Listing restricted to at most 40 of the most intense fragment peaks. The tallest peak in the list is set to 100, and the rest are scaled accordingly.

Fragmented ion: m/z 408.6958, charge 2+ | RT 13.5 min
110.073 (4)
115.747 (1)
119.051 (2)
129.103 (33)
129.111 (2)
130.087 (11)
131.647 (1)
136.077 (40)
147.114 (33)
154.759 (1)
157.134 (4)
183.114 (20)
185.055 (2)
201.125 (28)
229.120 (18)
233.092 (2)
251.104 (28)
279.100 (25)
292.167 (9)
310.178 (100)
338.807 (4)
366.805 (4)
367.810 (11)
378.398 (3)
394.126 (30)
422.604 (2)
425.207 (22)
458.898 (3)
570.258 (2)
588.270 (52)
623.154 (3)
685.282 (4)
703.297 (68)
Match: LDYDYK 99%
Mods: none | Monoisotopic mass: 815.3701 Da | Error: +8.5 ppm | Matched intensity: 88% | Bonds covered: 5 of 5 | Taxon: Homo sapiens | Order not shown by the fragments: none
Peaks accounted for:
ion	m/z
y1	147.114
y2	310.178
y3	425.207
y4	588.270
y5	703.297
b2	229.120
y1-H2O	129.103
y1-NH3	130.087
y2-H2O	292.167
y4-H2O	570.258
y5-H2O	685.282
a2	201.125
int(DY-CO)	251.104
int(DY)	279.100
int(DYD)	394.126
imm(Y)	136.077

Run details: organism=Homo sapiens. Protein digestion was performed with trypsin. Fragmentation: HCD.